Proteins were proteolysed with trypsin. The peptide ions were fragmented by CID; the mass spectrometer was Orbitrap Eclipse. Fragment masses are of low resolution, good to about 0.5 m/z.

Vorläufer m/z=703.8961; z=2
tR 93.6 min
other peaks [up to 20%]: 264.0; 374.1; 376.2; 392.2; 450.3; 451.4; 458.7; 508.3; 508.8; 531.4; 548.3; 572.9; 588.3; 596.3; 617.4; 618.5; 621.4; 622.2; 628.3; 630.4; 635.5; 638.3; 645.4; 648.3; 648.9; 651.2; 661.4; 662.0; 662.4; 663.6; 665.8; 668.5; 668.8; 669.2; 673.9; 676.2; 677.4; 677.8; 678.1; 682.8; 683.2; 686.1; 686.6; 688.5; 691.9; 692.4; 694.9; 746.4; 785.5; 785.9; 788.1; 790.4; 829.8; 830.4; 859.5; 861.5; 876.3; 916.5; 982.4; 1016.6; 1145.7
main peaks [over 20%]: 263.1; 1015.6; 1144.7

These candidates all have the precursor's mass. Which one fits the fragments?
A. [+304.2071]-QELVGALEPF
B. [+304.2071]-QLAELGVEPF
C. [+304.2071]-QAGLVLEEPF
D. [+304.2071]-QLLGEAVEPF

B

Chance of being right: 99%
Peak identities: [(263.1, "y2"), (392.2, "y3"), (548.3, "y5"), (617.4, "b3"), (661.4, "y6"), (694.9, "parent-H2O++"), (746.4, "b4"), (859.5, "b5"), (916.5, "b6"), (1015.6, "b7"), (1016.6, "b7 isotope"), (1144.7, "b8"), (1145.7, "b8 isotope")]